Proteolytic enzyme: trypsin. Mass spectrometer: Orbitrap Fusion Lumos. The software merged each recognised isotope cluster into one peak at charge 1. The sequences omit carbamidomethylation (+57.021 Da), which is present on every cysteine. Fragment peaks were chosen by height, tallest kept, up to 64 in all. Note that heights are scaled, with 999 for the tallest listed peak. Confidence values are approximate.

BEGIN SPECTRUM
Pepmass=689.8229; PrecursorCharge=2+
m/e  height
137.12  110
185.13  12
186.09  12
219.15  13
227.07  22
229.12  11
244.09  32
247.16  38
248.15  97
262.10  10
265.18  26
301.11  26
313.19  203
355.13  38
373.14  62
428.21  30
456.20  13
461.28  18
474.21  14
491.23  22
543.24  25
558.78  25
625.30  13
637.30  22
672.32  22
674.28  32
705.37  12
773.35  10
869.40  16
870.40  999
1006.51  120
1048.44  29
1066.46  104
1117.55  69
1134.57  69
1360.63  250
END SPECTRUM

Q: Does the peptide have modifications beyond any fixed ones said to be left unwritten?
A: Yes, it is modified: a heavy SILAC label on K4 and a heavy SILAC label on R11.

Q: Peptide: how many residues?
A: Peptide length = 11 residues.

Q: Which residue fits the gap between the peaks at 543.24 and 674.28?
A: The spacing comes out at 131.04. That corresponds to methionine (M), residue mass 131.04.

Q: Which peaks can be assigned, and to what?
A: 185.13 = y1; 313.19 = y2; 428.21 = y3; 543.24 = y4; 674.28 = y5; 773.35 = y6; 870.40 = y7; 1006.51 = y8; 1134.57 = y9; 625.30 = y10++; 373.14 = b3; 705.37 = b6; 1066.46 = b9; 1117.55 = y9-NH3; 558.78 = y9-H2O++; 227.07 = b2-H2O; 355.13 = b3-H2O; 491.23 = b4-H2O; 1048.44 = b9-H2O; 244.09 = int(DQ); 265.18 = int(QK(+8.01))

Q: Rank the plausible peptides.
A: EDQK(+8.01)PVMDDQR(+10.01) (0.99)

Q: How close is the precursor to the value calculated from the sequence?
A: Taking 689.8229 as the calculated m/z, the error equals -0.1 ppm.

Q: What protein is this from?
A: HLA class II histocompatibility antigen gamma chain (CD74, P04233), residues 11 to 21.

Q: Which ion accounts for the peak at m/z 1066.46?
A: The peak at m/z 1066.46 belongs to b9, i.e. the first 9 residues (EDQKPVMDD), charge 1+.